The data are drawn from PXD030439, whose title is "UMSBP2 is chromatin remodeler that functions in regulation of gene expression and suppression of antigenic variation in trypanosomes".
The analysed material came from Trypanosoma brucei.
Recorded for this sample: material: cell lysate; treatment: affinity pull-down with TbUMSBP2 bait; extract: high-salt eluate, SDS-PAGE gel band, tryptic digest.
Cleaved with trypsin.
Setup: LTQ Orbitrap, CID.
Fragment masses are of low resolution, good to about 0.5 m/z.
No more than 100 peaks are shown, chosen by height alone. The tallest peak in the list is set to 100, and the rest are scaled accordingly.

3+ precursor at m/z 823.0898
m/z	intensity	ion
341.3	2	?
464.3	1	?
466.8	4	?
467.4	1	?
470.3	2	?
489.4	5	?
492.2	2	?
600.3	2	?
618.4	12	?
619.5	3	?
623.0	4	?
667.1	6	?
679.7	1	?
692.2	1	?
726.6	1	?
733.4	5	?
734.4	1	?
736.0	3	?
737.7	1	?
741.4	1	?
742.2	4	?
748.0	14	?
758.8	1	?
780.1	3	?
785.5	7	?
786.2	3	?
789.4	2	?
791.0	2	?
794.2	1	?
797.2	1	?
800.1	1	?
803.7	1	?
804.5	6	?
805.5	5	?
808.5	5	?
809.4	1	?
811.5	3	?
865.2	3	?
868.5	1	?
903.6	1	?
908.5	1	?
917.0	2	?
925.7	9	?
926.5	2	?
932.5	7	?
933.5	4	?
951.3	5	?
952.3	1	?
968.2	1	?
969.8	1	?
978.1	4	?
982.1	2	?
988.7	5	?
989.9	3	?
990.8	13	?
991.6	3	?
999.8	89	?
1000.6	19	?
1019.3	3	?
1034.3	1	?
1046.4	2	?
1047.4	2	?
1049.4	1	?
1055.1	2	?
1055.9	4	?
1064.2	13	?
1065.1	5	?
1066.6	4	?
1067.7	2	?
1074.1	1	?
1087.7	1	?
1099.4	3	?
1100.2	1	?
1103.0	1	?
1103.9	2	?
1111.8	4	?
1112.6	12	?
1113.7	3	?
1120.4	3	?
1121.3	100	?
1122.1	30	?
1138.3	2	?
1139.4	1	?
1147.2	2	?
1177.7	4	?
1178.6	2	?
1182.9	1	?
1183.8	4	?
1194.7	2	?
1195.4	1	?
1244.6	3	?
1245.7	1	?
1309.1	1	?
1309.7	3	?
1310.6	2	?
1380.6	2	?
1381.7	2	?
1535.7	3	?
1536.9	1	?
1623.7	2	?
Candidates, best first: unknown
Neutral mass: 2466.248 Da